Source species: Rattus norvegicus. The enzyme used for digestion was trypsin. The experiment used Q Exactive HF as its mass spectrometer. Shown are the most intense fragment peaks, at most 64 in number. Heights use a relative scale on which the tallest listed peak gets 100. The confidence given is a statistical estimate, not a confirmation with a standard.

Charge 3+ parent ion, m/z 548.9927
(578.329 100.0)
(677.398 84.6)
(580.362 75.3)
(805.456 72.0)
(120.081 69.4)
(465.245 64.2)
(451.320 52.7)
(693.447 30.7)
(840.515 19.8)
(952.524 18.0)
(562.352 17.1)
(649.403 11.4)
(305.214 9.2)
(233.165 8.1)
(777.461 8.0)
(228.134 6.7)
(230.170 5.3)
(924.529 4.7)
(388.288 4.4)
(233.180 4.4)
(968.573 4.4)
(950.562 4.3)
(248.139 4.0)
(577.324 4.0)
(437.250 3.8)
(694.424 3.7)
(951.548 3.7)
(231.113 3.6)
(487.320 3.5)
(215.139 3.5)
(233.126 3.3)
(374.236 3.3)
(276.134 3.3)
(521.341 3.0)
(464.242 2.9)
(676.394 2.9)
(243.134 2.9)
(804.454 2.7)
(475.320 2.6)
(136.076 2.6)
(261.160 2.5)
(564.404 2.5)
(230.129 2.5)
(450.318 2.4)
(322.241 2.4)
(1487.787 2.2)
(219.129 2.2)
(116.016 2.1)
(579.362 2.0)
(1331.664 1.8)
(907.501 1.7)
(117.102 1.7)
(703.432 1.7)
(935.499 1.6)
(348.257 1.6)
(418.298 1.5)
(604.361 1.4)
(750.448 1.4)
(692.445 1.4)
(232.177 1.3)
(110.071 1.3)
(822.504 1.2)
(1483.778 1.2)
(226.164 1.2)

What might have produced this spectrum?
(+304.21)-C(+57.02)IVQFLEK(+304.21) [0.99]

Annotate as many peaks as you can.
{"Imm-F": 120.081, "LE-CO internal": 215.139, "y1++": 226.164, "VQ internal": 228.134, "FL-CO internal": 233.165, "LE internal": 243.134, "QF-CO internal": 248.139, "FL internal": 261.160, "QF internal": 276.134, "intact tag": 305.214, "a1+": 437.250, "y1+": 451.320, "b1+": 465.245, "y2-H2O+": 562.352, "b2+": 578.329, "y2+": 580.362, "a3+": 649.403, "b3+": 677.398, "y3+": 693.447, "a4+": 777.461, "b4+": 805.456, "y4-H2O+": 822.504, "y4+": 840.515, "a5+": 924.529, "b5-NH3+": 935.499, "y5-H2O+": 950.562, "y5-NH3+": 951.548, "b5+": 952.524, "y5+": 968.573}

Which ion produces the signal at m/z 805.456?
The peak at m/z 805.456 comes from b4+, that is, the first 4 residues (CIVQ), charge 1+.